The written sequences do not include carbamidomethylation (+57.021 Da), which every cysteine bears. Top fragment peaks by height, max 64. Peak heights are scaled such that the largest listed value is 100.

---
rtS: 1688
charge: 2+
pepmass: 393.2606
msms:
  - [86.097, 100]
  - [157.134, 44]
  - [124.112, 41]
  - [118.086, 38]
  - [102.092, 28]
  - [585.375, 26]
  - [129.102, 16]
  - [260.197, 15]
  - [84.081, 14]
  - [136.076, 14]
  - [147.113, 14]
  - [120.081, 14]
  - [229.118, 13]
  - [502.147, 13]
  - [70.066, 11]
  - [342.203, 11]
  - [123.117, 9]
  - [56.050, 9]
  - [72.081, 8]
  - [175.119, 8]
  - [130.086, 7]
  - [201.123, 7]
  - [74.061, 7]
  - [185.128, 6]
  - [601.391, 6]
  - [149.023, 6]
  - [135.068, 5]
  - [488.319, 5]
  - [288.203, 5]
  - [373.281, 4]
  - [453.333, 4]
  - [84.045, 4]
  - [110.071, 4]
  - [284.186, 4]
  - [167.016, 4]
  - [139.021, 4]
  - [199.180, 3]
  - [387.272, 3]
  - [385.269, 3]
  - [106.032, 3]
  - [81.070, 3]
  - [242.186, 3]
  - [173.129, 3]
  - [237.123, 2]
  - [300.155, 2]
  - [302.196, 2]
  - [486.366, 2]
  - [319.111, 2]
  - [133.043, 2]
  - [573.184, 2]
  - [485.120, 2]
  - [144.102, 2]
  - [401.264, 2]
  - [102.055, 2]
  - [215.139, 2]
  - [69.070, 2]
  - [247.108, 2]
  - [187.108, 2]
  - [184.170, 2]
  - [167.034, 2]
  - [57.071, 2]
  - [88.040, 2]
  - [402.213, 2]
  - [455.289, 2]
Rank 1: ALDIILK (long shot, 25%); AIDILLK (long shot, 25%); ALDLLIK (long shot, 25%); ALDILIK (long shot, 25%)
I/L variants: identical fragment masses.
Precursor neutral mass: 784.507 Da
Ions assigned (best match): Imm-L/I at 86.097; a2 at 157.134; y1-H2O at 129.102; y2 at 260.197; Imm-K-NH3 at 84.081; y1 at 147.113; internal LDI at 342.203; y1-NH3 at 130.086; b2 at 185.128; y5 at 601.391; y3 at 373.281; y2-H2O at 242.186; b3 at 300.155; y4 at 486.366; Imm-D at 88.040; internal LDII at 455.289

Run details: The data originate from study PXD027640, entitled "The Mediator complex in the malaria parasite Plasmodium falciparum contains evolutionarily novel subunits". Organism(s): Plasmodium falciparum 3D7. The study asks whether Plasmodium falciparum has a Mediator complex. It identifies interaction partners of the conserved Mediator subunit PfMed31 by co-immunoprecipitation of HA-tagged PfMed31 from parasites, followed by mass spectrometry. Only one pull-down run is deposited. The sample: strain: 3D7; genotype: PfMed31 HA-tagged; treatment: bait: PfMed31-HA. Proteins were digested with trypsin. Measurements were performed with Q Exactive as the instrument.